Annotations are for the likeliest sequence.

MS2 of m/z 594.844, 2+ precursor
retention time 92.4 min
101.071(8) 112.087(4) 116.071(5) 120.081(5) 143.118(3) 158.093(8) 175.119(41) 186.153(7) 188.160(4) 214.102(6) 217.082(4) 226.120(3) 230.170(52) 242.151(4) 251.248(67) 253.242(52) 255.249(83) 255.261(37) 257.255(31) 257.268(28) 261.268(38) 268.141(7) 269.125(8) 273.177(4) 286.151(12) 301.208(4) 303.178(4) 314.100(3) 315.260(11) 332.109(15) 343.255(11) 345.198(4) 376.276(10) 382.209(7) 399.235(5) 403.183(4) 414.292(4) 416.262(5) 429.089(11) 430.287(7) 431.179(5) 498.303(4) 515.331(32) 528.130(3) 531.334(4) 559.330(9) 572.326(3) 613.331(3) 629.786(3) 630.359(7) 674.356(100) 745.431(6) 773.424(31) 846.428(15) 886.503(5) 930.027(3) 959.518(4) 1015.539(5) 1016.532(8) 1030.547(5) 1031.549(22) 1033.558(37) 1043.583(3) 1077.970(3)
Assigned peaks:
  175.119 y1 +R
  303.178 y2 +Q
  416.262 y3 +L
  515.331 y4 +V
  630.359 y5 +D
  846.428 y7 +SE
  343.255 b1 +(+229.16)-L
  430.287 b2 +S
  559.330 b3 +E
  674.356 b4 +D
  773.424 b5 +V
  886.503 b6 +L
  158.093 y1-17
  286.151 y2-17
  399.235 y3-17
  498.303 y4-17
  613.331 y5-17
  315.260 a1
  531.334 a3
  745.431 a5
  314.100 internal SED-18
  332.109 internal SED
  431.179 internal SEDV
  101.071 imm(Q)
  112.087 imm(R-17)
  230.170 tag ion
First choice: (+229.16)-LSEDVLQR
ID confidence: 0.99
Modifications: a TMT 6/10/11-plex tag on the N-terminus; Molecular formula: C48[13C]4H90N13[15N]O17; Explained intensity: 43%; Bond coverage: 7 of 7; Neutral mass: 1187.673 Da

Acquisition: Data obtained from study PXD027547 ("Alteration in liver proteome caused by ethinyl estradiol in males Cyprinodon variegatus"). Organism of origin: Cyprinodon variegatus. Experimental condition: run type: fraction series; material: liver; sex: male; TMT mix: 5 ethinyl estradiol 100 ng/L pools and 5 solvent control (DMSO) pools; time: 7 days exposure. enzyme=trypsin. The experiment used LTQ Orbitrap Elite as its mass spectrometer.